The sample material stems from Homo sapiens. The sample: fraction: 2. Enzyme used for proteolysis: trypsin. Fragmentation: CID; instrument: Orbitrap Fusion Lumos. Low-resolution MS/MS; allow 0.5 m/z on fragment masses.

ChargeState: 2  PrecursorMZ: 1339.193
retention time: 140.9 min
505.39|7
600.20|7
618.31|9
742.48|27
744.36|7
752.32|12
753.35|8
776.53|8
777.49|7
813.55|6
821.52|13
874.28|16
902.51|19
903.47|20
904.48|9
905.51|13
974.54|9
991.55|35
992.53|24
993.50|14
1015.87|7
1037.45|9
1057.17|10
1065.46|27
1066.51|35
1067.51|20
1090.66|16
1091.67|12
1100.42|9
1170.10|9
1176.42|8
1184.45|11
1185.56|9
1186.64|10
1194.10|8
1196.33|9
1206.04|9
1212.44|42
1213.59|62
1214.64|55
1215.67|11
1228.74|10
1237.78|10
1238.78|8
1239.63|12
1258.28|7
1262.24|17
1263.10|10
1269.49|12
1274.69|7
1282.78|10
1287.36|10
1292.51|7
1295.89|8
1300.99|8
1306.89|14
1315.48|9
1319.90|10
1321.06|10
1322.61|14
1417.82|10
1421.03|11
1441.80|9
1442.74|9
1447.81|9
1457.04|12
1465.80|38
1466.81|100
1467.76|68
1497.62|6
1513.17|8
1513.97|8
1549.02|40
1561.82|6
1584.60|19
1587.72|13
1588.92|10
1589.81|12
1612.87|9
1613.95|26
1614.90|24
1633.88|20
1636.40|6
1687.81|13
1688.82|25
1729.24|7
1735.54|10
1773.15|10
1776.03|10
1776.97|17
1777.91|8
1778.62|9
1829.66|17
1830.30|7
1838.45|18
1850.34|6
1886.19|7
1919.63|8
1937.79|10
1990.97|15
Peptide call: [TMT6plex]-LGVENC[Carbamidomethyl]YFPMFVSQSALEK[TMT6plex] (confident, 99%)
Modified residues: a TMT 6/10/11-plex tag on the N-terminus, carbamidomethylation on C6 and a TMT 6/10/11-plex tag on K19 | Calculated mass: 2676.3697 Da | Matched intensity: 24% | Bonds covered: 10 of 18 | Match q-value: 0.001 | Source protein: Bifunctional glutamate/proline--tRNA ligase (EPRS1, P07814) | Position in protein: 1071-1089 | Order not fixed by the main ion series: L1-N5, P9-M10, S13-Q14, S15-A16, E18-K19
Marked peaks: 505.39 [y2] | 618.31 [y3] | 742.48 [b5] | 776.53 [y5] | 902.51 [b6] | 974.54 [y7-NH3] | 991.55 [y7] | 992.53 [y7+i] | 1037.45 [a7] | 1065.46 [b7] | 1090.66 [y8] | 1091.67 [y8+i] | 1184.45 [a8] | 1212.44 [b8] | 1237.78 [y9] | 1238.78 [y9+i] | 1292.51 [b9-NH3] | 1447.81 [y11-H2O] | 1465.80 [y11] | 1587.72 [b11] | 1612.87 [y12] | 1776.03 [y13]